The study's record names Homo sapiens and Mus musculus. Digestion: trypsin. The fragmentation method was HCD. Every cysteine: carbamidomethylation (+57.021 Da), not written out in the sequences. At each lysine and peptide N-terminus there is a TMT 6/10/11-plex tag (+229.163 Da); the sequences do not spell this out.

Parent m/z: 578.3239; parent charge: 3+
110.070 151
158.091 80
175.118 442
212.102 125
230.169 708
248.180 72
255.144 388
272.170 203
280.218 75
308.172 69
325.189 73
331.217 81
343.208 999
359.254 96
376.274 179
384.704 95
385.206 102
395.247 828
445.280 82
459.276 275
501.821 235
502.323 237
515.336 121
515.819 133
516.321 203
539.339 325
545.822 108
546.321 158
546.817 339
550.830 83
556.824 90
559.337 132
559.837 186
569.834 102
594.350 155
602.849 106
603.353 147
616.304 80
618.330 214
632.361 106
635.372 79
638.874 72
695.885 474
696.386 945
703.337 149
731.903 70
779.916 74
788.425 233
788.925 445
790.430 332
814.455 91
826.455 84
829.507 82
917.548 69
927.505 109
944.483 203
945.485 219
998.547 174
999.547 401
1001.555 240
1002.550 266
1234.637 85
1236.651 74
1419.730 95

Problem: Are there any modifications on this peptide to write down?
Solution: Modifications to report: none.

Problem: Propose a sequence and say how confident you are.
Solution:
1. KSDAGISSADAPR (confidence 99%)

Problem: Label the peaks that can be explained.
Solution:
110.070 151 n/a
158.091 80 y1-17
175.118 442 y1
212.102 125 n/a
230.169 708 cleaved tag
248.180 72 n/a
255.144 388 y2-17
272.170 203 y2
280.218 75 n/a
308.172 69 n/a
325.189 73 n/a
331.217 81 n/a
343.208 999 y3
359.254 96 n/a
376.274 179 n/a
384.704 95 n/a
385.206 102 n/a
395.247 828 b3^2+
445.280 82 n/a
459.276 275 b5^2+
501.821 235 n/a
502.323 237 n/a
515.336 121 n/a
515.819 133 b6^2+
516.321 203 n/a
539.339 325 n/a
545.822 108 n/a
546.321 158 n/a
546.817 339 n/a
550.830 83 n/a
556.824 90 n/a
559.337 132 b7^2+
559.837 186 n/a
569.834 102 n/a
594.350 155 n/a
602.849 106 b8^2+
603.353 147 b8^2+ isotope
616.304 80 y6
618.330 214 n/a
632.361 106 n/a
635.372 79 n/a
638.874 72 n/a
695.885 474 b10^2+
696.386 945 n/a
703.337 149 y7
731.903 70 n/a
779.916 74 b12^2+
788.425 233 n/a
788.925 445 n/a
790.430 332 n/a
814.455 91 n/a
826.455 84 n/a
829.507 82 n/a
917.548 69 b5
927.505 109 n/a
944.483 203 y10
945.485 219 y10 isotope
998.547 174 n/a
999.547 401 n/a
1001.555 240 n/a
1002.550 266 n/a
1234.637 85 n/a
1236.651 74 n/a
1419.730 95 n/a

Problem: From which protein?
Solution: Leucine-rich repeat and immunoglobulin-like domain-containing nogo receptor-interacting protein 1 (LINGO1, Q96FE5, Homo sapiens), residues 601 to 613; it is shared, with other genes numbering 1.

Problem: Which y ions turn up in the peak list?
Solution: y1, y2, y3, y6, y7 and y10.